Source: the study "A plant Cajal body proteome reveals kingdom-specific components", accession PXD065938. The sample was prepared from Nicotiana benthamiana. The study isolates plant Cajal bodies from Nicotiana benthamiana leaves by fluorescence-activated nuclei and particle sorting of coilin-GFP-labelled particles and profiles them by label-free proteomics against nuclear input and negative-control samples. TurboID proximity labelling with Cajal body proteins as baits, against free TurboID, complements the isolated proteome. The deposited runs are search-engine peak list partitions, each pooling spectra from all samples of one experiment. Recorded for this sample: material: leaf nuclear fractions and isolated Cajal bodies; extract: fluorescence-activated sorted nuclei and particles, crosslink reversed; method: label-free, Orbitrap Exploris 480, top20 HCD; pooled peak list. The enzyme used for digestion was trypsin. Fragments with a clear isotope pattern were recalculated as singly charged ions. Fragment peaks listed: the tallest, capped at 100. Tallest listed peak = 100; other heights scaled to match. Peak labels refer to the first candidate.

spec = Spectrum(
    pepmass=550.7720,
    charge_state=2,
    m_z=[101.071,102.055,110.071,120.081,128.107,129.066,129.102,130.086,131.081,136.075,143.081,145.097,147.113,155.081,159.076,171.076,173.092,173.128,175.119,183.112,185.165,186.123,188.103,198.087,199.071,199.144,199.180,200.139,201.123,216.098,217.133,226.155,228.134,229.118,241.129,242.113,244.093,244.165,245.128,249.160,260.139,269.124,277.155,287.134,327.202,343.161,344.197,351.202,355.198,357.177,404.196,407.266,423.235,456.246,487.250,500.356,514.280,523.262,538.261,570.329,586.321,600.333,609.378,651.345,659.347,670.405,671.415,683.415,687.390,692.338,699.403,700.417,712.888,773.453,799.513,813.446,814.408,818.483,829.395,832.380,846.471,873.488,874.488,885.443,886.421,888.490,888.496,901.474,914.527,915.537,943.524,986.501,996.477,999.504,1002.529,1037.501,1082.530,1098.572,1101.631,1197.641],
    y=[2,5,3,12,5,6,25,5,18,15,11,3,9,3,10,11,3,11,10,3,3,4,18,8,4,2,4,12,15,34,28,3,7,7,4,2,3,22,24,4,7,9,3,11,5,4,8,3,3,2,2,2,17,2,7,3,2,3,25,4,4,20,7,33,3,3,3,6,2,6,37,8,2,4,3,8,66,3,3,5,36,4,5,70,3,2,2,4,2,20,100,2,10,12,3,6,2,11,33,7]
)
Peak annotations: 175.119 y1 +R, 423.235 y3 +FT, 538.261 y4 +D, 651.345 y5 +I, 814.408 y6 +Y, 885.443 y7 +A, 986.501 y8 +T, 216.098 b2 +NT, 287.134 b3 +A, 198.087 b2-H2O, 199.071 b2-NH3, 269.124 b3-H2O, 188.103 a2, 120.081 immonium F, 136.075 immonium Y
Sequence: NTAYIDFTR
Confidence: secure
PTMs: none
Theoretical neutral mass: 1099.5298 Da
Error: -0.3 ppm
Bonds covered: 7 of 8
Order not fixed by the main ion series: F7-T8